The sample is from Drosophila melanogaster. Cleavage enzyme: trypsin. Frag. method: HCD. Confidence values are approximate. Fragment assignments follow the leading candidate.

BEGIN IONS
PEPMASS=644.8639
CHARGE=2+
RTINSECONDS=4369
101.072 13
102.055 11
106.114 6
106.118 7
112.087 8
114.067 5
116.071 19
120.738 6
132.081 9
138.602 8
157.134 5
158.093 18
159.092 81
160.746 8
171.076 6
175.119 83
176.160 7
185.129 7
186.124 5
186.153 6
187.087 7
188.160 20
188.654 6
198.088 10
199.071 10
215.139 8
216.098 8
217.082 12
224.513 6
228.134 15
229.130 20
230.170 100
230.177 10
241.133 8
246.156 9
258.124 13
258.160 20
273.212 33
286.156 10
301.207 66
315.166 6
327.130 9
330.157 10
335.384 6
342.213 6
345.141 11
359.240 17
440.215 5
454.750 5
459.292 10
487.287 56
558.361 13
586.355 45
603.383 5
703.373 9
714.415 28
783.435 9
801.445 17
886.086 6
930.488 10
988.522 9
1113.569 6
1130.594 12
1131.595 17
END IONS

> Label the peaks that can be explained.
y1 175.119 | y2 246.156 | y3 359.240 | y6 703.373 | y8 988.522 | b1 301.207 | b2 487.287 | b3 586.355 | b4 714.415 | b5 801.445 | b6 930.488 | y1-NH3 158.093 | y2-NH3 229.130 | y3-NH3 342.213 | b5-H2O 783.435 | a1 273.212 | a2 459.292 | a3 558.361 | LA-CO internal 157.134 | LA internal 185.129 | QS-H2O internal 198.088 | SE-H2O internal 199.071 | QS internal 216.098 | SE internal 217.082 | VQ internal 228.134 | WV-CO internal 258.160 | WV internal 286.156 | VQS internal 315.166 | QSE-H2O internal 327.130 | QSE internal 345.141 | Imm-Q 101.072 | Imm-E 102.055 | Imm-R-NH3 112.087 | Imm-W 159.092 | whole tag 230.170

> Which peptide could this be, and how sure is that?
[TMT6plex]-AWVQSELAR - 0.99

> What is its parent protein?
Transcription initiation factor TFIID subunit 2 (Taf2, Q24325), residues 385 to 393.